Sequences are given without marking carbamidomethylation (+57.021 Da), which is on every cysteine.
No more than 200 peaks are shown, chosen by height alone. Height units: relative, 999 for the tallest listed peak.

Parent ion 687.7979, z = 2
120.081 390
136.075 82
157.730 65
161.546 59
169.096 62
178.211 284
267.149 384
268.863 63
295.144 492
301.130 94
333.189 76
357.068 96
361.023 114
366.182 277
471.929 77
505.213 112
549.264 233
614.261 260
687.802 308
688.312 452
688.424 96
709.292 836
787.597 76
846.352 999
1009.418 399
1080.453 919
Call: FFAYHCSETGR (prob. 99%)
Formula: C61H83N17O18S
Calculated monoisotopic mass: 1373.5823 Da
Precursor error: -0.7 ppm
Matched intensity: 80%
Bond coverage: 7 of 10
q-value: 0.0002
Species: Trichoplusia ni
Observed mass: 1373.581 Da
Residues whose order the peaks leave open: S7-E8, T9-R11
Fragment assignments:
120.081 imm(F)
136.075 imm(Y)
267.149 a2
295.144 b2
301.130 YH internal
333.189 y3
366.182 b3
505.213 y8++
549.264 y5
614.261 y10++
687.802 p++
709.292 y6
846.352 y7
1009.418 y8
1080.453 y9

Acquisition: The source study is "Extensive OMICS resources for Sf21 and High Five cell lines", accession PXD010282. The study's record names Spodoptera frugiperda and Trichoplusia ni. Experimental condition: strain: High Five; material: cells; extract: tryptic peptides, high pH reversed-phase prefractionated; method: MaxQuant Andromeda peak list, HCD FTMS. The protease used was trypsin. Peaks come from MaxQuant's processed lists, in which most multiply charged fragments are given as 1+.